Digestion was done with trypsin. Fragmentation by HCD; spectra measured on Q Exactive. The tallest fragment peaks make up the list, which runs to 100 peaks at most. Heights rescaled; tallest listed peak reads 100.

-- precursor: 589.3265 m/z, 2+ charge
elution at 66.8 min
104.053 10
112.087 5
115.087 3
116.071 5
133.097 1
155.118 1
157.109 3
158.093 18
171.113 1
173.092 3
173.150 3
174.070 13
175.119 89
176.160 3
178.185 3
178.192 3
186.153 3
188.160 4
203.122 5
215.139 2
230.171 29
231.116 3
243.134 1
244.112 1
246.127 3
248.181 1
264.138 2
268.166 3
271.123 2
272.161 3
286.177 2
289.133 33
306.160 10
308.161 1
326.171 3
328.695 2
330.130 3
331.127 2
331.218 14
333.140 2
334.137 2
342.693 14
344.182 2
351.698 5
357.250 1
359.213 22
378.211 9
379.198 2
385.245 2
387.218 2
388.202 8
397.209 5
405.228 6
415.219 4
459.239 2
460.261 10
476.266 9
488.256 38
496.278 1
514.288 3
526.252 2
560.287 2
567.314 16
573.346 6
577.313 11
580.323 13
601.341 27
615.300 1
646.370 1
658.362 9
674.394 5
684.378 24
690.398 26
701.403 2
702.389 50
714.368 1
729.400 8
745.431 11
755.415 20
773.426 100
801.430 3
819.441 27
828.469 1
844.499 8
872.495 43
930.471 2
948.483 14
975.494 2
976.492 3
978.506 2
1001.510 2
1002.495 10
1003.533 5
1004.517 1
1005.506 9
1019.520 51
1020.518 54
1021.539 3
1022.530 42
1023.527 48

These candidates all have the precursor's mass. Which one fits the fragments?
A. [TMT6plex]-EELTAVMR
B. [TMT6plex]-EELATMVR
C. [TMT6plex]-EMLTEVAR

Candidate A: [TMT6plex]-EELTAVMR. Matched b and y ions: 14 for A, 10 for B and 4 for C.

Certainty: 0.99
Fragment annotation: 104.053 -> imm. M, 112.087 -> imm. R-NH3, 157.109 -> y1-H2O, 158.093 -> y1-NH3, 171.113 -> internal-AV, 173.092 -> internal-TA, 175.119 -> y1, 203.122 -> internal-VM-CO, 215.139 -> internal-LT, 230.171 -> tag ion, 231.116 -> internal-VM, 243.134 -> internal-EL, 268.166 -> internal-LTA-H2O, 272.161 -> internal-TAV, 286.177 -> internal-LTA, 289.133 -> y2-NH3, 306.160 -> y2, 326.171 -> internal-ELT-H2O, 331.218 -> a1, 344.182 -> internal-ELT, 359.213 -> b1, 385.245 -> internal-LTAV, 387.218 -> y3-H2O, 388.202 -> y3-NH3, 405.228 -> y3, 415.219 -> internal-ELTA, 459.239 -> y4-NH3, 460.261 -> a2, 476.266 -> y4, 488.256 -> b2, 560.287 -> y5-NH3, 573.346 -> a3, 577.313 -> y5, 580.323 -> parent-H2O++, 601.341 -> b3, 674.394 -> a4, 684.378 -> b4-H2O, 690.398 -> y6, 702.389 -> b4, 745.431 -> a5, 755.415 -> b5-H2O, 773.426 -> b5, 801.430 -> y7-H2O, 819.441 -> y7, 844.499 -> a6, 872.495 -> b6, 1003.533 -> b7